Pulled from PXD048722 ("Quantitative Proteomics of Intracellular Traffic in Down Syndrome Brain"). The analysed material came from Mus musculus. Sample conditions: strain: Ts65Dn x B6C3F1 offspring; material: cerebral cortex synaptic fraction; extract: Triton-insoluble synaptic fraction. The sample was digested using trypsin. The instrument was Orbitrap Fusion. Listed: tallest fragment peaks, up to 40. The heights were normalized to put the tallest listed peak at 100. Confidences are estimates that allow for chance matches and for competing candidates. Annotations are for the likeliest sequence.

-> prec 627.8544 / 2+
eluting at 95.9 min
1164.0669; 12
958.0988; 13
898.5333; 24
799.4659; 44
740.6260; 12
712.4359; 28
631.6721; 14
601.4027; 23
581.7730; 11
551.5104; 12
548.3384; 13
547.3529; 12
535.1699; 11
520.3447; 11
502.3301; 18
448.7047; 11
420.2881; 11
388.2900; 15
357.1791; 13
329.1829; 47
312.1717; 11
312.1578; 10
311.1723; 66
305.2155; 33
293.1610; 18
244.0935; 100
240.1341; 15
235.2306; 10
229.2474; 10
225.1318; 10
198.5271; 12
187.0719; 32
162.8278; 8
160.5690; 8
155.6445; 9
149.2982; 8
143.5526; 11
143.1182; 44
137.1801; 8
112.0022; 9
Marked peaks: 712.4359 (y3 +K(tmtpro)NF), 799.4659 (y4 +S), 898.5333 (y5 +V), 187.0719 (b2 +AD), 244.0935 (b3 +G), 357.1791 (b4 +I), 329.1829 (a4), 305.2155 (cleaved tag)
Candidate peptides:
1) ADGIVSK(tmtpro)NF: 99%
Chemical formula: C50[13C]7H92N12[15N]2O17
Bonds covered: 5 of 8
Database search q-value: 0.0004
Measured neutral mass: 1253.694 Da